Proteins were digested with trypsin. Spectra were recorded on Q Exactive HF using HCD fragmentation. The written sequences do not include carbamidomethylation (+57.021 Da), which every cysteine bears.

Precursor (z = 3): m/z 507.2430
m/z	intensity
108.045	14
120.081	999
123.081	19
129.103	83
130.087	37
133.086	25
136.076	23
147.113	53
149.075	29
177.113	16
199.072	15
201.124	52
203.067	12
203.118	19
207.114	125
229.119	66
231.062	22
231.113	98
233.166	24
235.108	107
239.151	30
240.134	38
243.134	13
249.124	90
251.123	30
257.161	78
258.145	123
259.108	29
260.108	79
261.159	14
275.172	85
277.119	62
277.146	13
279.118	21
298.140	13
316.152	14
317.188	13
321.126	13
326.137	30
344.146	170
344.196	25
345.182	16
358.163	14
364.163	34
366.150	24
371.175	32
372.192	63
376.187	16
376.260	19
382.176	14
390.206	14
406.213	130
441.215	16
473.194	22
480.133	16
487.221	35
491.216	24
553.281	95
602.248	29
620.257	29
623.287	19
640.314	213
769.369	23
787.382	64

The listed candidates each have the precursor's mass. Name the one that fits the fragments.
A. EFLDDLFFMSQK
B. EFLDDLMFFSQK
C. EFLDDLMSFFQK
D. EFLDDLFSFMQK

Selected: D, EFLDDLFSFMQK. Count the b and y ions that match: 7 for A, 6 for B, 6 for C and 10 for D.

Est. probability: 99%
Assignments:
147.11: y1
275.17: y2
406.21: y3
553.28: y4
277.15: y4(2+)
640.31: y5
787.38: y6
277.12: b2
390.21: b3
620.26: b5
129.10: y1-H2O
130.09: y1-NH3
257.16: y2-H2O
258.15: y2-NH3
623.29: y5-NH3
769.37: y6-H2O
259.11: b2-H2O
372.19: b3-H2O
487.22: b4-H2O
602.25: b5-H2O
249.12: a2
201.12: internal LD-CO
203.07: internal DD-CO
207.11: internal FS-CO
229.12: internal LD
231.06: internal DD
233.17: internal FL-CO
235.11: internal FS
251.12: internal FM-CO
260.11: internal MQ
261.16: internal FL
279.12: internal FM
344.15: internal LDD
366.15: internal SFM
376.19: internal FLD
382.18: internal FSF
491.22: internal FLDD
120.08: imm F